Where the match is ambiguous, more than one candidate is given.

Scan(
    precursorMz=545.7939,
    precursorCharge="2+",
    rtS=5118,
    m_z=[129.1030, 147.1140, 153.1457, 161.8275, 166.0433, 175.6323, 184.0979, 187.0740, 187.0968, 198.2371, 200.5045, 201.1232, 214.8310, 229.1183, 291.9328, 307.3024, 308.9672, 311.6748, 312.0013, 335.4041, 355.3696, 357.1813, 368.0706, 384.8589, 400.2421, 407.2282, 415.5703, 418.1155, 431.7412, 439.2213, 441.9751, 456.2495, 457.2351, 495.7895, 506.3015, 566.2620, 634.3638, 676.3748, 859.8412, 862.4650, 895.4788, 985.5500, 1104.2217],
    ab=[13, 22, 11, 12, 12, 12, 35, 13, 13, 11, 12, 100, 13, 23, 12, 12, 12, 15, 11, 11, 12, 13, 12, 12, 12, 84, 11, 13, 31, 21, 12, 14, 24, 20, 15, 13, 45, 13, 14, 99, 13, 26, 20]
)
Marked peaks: 129.1030 [y(1)-H2O], 147.1140 [y(1)], 201.1232 [a(2)], 229.1183 [b(2)], 357.1813 [internal K(succ)Q], 407.2282 [y(3)], 431.7412 [y(6)++], 439.2213 [b(3)-H2O], 456.2495 [internal K(succ)QV], 457.2351 [b(3)], 506.3015 [y(4)], 634.3638 [y(5)], 862.4650 [y(6)]
Candidates:
* DIK(succ)QVPYK [almost certain]
Theoretical neutral mass: 1089.5706 Da
Share of listed intensity explained: 55%
Cleavages seen: 5 of 7
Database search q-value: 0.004
Protein: Import motor subunit, mitochondrial (SSC1, P0CS90)
Location: 113-120
Organism: Saccharomyces cerevisiae
Observed mass: 1089.573 Da
Order not fixed by the main ion series: D1-I2, P6-Y7

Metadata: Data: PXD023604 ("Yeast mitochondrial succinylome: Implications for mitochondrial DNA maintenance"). The origin of the sample is Saccharomyces cerevisiae. Sample conditions: material: mitochondria (mitoplasts); genotype: wild type; extract: anti-succinyllysine enrichment. The digest was prepared with trypsin. The measurements used LTQ Orbitrap Elite as the mass spectrometer and HCD for fragmentation.